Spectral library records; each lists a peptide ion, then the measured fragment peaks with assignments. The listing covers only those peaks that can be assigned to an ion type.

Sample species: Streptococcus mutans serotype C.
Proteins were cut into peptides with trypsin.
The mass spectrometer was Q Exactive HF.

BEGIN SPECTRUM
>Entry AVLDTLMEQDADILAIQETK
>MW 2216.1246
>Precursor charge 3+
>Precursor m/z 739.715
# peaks
171.113 [27] <b2>
248.160 [21] <y2>
312.155 [16] <int(LDT-H2O)>
330.164 [15] <int(LDT)>
342.202 [24] <int(DIL)>
359.196 [13] <y3-H2O>
377.202 [16] <y3>
488.235 [18] <y4-NH3>
505.261 [32] <y4>
613.359 [19] <b6>
618.345 [45] <y5>
689.383 [100] <y6>
802.466 [79] <y7>
915.549 [17] <y8>
1030.569 [27] <y9>
1302.578 [17] <b12>
END SPECTRUM
Assignment confidence: 99%

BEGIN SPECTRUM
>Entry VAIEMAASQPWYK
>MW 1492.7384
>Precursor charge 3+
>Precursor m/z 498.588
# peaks
104.053 [39] <M immonium>
129.102 [31] <y1-H2O>
130.086 [18] <y1-NH3>
136.076 [15] <Y immonium>
143.118 [23] <a2>
147.113 [34] <y1>
157.133 [18] <int(AI-CO)>
159.092 [15] <W immonium>
171.113 [21] <b2>
185.128 [14] <int(AI)>
198.086 [6] <int(SQ-H2O)>
203.086 [4] <int(MA)>
215.139 [12] <int(IE-CO)>
216.098 [15] <int(SQ)>
243.134 [20] <int(IE)>
256.144 [29] <int(PW-CO)>
261.090 [7] <int(EM)>
284.138 [47] <int(PW)>
284.197 [9] <b3>
292.164 [7] <y2-H2O>
297.157 [11] <y4++>
310.175 [47] <y2>
314.118 [6] <int(EMA-H2O)>
314.170 [13] <int(AIE)>
332.128 [7] <int(EMA)>
403.163 [6] <int(EMAA)>
413.238 [19] <b4>
445.211 [9] <int(AIEM)>
447.201 [13] <int(PWY)>
496.257 [21] <y3>
544.277 [8] <b5>
593.308 [100] <y4>
615.318 [10] <b6>
704.341 [17] <y5-NH3>
808.398 [16] <y6>
879.432 [12] <y7>
END SPECTRUM
Assignment confidence: 99%

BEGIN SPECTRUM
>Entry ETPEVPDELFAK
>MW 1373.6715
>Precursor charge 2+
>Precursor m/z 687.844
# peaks
120.080 [6] <F immonium>
129.102 [13] <y1-H2O>
130.086 [5] <y1-NH3>
147.112 [10] <y1>
203.102 [8] <a2>
213.086 [10] <b2-H2O>
218.149 [6] <y2>
231.096 [5] <b2>
310.138 [7] <b3-H2O>
326.169 [29] <int(PEV)>
342.128 [12] <int(PDE)>
365.217 [16] <y3>
439.179 [9] <b4-H2O>
455.212 [13] <int(PDEL)>
478.302 [6] <y4>
572.796 [11] <y10++>
602.279 [12] <int(PDELF)>
607.343 [10] <y5>
673.317 [8] <int(PDELFA)>
819.421 [100] <y7>
918.489 [26] <y8>
1047.532 [11] <y9>
1144.583 [14] <y10>
END SPECTRUM
Assignment confidence: 99%